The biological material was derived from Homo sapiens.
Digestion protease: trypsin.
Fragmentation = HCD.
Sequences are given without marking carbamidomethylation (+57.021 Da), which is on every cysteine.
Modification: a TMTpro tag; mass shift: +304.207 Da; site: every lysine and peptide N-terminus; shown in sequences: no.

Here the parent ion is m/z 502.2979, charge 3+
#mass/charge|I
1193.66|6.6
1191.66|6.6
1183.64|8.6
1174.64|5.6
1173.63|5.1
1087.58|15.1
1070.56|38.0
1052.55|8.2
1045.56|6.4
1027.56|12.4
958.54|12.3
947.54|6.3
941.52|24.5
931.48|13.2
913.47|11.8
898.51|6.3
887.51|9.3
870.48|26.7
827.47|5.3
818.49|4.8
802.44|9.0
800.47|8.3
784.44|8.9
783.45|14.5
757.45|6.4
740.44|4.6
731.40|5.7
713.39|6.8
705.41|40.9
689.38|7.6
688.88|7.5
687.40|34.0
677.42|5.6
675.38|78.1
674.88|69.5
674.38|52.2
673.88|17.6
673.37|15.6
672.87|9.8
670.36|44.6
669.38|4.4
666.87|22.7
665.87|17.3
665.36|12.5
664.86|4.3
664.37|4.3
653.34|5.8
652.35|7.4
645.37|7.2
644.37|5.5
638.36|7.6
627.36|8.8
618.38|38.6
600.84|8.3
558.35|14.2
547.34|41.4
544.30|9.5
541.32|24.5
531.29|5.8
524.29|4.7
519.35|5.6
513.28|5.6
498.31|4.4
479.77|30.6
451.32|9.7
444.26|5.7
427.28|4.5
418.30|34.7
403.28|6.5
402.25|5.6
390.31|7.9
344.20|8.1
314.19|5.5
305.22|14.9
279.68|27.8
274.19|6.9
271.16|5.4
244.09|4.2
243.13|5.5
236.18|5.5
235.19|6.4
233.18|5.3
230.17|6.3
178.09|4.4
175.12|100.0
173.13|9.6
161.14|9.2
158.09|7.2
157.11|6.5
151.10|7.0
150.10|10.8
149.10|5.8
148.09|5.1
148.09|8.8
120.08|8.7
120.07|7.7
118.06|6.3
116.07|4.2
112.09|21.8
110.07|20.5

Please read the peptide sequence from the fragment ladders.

The 3+ precursor ion, m/z 502.2979, has neutral mass 1503.872 Da.

y series from the C-terminal end, starting value H2O + H+ (19.018):
y1 175.12: +156.10 = R
y? 558.35: +383.23 = residues left unassigned
y? 687.40: +129.05 = E
y? 800.47: +113.07 = L/I
y? 887.51: +87.04 = S
y? 958.54: +71.03 = A
y? 1087.58: +129.04 = E
Spacing between the final y ion and MH+: 417.30 = L/I with the terminal +304.21

The b ions, taken from the N-terminus, build up from a proton (1.007):
b1 418.30: +417.29 = L/I with the terminal +304.21
b2 547.34: +129.04 = E
b3 618.38: +71.04 = A
b4 705.41: +87.03 = S
b5 818.49: +113.08 = L/I
b6 947.54: +129.05 = E

That gives LEASLE(383.23 Da)R; these steps do not settle the rest. Any L could be I.

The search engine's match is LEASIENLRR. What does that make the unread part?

NLR accounts for the 383.23 gap (calc. 383.228).
Total: 1503.869 Da calculated, 1503.872 Da from the precursor.

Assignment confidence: near certain, 99%
Ion assignments: y1 at 175.12, y5-NH3 at 670.36, b2 at 547.34, b4 at 705.41, b3 at 618.38, y9-NH3 at 1070.56, b1 at 418.30, y5 at 687.40, y8^2 at 479.77, y4^2 at 279.68, y7-NH3 at 870.48, y8-NH3 at 941.52, y4-NH3 at 541.32, imm R-NH3 at 112.09, y9 at 1087.58, tag ion at 305.22, y6-NH3 at 783.45, y4 at 558.35, y8 at 958.54, y9^2 at 544.30, y7 at 887.51, y6 at 800.47, y5^2 at 344.20, a1 at 390.31, y1-NH3 at 158.09, y1-H2O at 157.11, b6 at 947.54, y7^2 at 444.26, a4 at 677.42, internal-ENLR at 513.28, a2 at 519.35, y2-NH3 at 314.19, internal-IE at 243.13, y4-NH3^2 at 271.16, b5 at 818.49, y3-NH3 at 427.28, y5-H2O at 669.38, internal-EN at 244.09